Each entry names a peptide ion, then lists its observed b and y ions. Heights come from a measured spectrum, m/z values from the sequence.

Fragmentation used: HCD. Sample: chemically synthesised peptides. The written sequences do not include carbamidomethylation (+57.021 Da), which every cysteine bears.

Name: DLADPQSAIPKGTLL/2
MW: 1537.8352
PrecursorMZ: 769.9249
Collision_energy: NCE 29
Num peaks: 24
132.102 20 y1
229.118 519 b2
245.186 60 y2
300.155 150 b3
415.182 170 b4
512.235 20 b5
514.311 20 y10++
531.350 40 y5
562.837 789 y11++
620.351 30 y12++
628.403 999 y6
640.294 30 b6
647.836 10 b13++
727.326 40 b7
741.487 160 y7
798.363 80 b8
812.524 80 y8
899.556 210 y9
911.447 90 b9
1027.615 40 y10
1124.667 320 y11
1239.694 50 y12
1294.664 20 b13
1310.731 30 y13

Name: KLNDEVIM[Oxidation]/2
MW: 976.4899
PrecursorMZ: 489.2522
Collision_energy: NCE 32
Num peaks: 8
166.053 999 y1
242.186 20 b2
279.137 210 y2
356.229 40 b3
471.256 80 b4
600.299 110 b5
699.367 260 b6
812.451 110 b7

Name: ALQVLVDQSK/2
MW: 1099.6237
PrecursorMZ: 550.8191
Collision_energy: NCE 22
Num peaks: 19
147.113 40 y1
185.128 400 b2
234.145 70 y2
313.187 829 b3
345.195 30 y6++
362.203 80 y3
412.255 460 b4
458.759 889 y8++
477.230 500 y4
515.301 110 y9++
525.340 310 b5
576.299 759 y5
624.408 150 b6
689.383 999 y6
739.435 20 b7
788.451 969 y7
867.493 20 b8
916.510 430 y8
954.525 20 b9

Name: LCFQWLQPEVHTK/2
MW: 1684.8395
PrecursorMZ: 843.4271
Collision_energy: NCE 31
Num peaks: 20
147.113 60 y1
248.160 100 y2
274.122 639 b2
385.219 330 y3
421.190 140 b3
484.288 160 y4
549.249 100 b4
569.306 10 y9++
613.330 40 y5
706.870 10 y11++
710.383 999 y6
735.328 140 b5
770.374 10 b12++
838.442 100 y7
848.412 70 b6
951.526 360 y8
976.471 30 b7
1137.605 340 y9
1265.664 60 y10
1412.732 110 y11

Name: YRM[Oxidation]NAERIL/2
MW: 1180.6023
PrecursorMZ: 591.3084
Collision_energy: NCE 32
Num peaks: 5
320.172 500 b2
401.287 999 y3
469.219 999 b7++
715.410 999 y6
862.445 500 y7

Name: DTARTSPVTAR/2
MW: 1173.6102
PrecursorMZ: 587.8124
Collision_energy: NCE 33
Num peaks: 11
175.119 233 y1
217.082 33 b2
444.220 33 b4
530.299 999 y10++
543.325 100 y5
630.357 133 y6
632.300 67 b6
731.405 233 y7
828.421 133 b8
929.469 67 b9
1000.506 100 b10

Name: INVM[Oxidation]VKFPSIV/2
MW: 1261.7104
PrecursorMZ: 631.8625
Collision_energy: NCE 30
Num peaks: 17
118.086 420 y1
228.134 999 b2
231.170 270 y2
327.203 210 b3
415.255 280 y4
474.238 140 b4
516.781 170 b9++
518.299 90 y9++
562.324 160 y5
573.307 230 b5
690.419 220 y6
789.487 200 y7
848.470 300 b7
936.522 360 y8
1032.555 410 b9
1035.591 220 y9
1149.634 60 y10

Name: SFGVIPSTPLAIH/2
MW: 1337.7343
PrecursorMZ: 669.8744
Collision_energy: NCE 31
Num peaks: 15
156.077 529 y1
235.108 150 b2
269.161 130 y2
292.129 569 b3
340.198 60 y3
391.198 539 b4
418.237 100 y8++
474.779 40 y9++
504.282 100 b5
550.335 210 y5
651.382 50 y6
738.414 40 y7
835.467 999 y8
948.551 220 y9
1104.641 50 y11

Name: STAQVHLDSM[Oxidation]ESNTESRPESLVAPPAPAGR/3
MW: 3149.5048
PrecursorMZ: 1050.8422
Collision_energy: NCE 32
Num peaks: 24
175.119 133 y1
189.087 266 b2
260.124 67 b3
333.190 67 y7++
388.183 599 b4
400.230 133 y4
487.251 266 b5
624.310 599 b6
665.373 400 y7
709.399 200 y14++
736.410 200 y8
737.394 400 b7
752.915 333 y15++
852.421 266 b8
968.498 200 y19++
1033.019 200 y20++
1106.537 133 y21++
1150.053 266 y22++
1207.566 333 y23++
1208.058 999 b22++
1243.577 67 b23++
1261.690 266 y13
1264.108 266 y24++
1332.638 466 y25++

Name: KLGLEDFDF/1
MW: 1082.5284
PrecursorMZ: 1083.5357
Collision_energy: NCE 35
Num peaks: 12
166.086 80 y1
242.186 150 b2
281.113 320 y2
299.208 230 b3
412.292 430 b4
428.182 100 y3
541.334 619 b5
656.361 999 b6
803.430 350 b7
842.357 50 y7
918.457 609 b8
955.441 70 y8

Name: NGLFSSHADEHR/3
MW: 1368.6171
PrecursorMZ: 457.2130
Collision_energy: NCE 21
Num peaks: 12
172.072 110 b2
285.156 170 b3
312.178 30 y2
382.675 30 y6++
426.191 60 y7++
441.220 10 y3
469.707 250 y8++
543.242 999 y9++
556.247 20 y4
599.784 180 y10++
627.284 20 y5
628.294 210 y11++

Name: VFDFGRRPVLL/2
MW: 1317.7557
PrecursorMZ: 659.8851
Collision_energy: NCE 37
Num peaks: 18
132.102 50 y1
245.186 110 y2
247.144 120 b2
362.171 140 b3
405.769 30 y7++
439.735 60 b7++
441.307 50 y4
479.303 999 y8++
488.262 20 b8++
536.817 70 y9++
537.796 50 b9++
594.338 40 b10++
597.408 80 y5
610.351 80 y10++
722.362 30 b6
878.463 40 b7
957.599 20 y8
1072.626 40 y9

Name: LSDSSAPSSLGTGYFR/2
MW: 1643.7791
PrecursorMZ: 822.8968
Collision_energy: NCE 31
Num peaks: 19
175.119 20 y1
201.123 40 b2
316.150 40 b3
322.187 20 y2
403.182 20 b4
490.214 10 b5
542.272 30 y4
542.775 60 y10++
561.251 20 b6
643.320 20 y5
700.341 130 y6
813.425 60 y7
900.457 60 y8
987.489 60 y9
1084.542 999 y10
1155.579 130 y11
1242.611 80 y12
1329.643 40 y13
1444.670 20 y14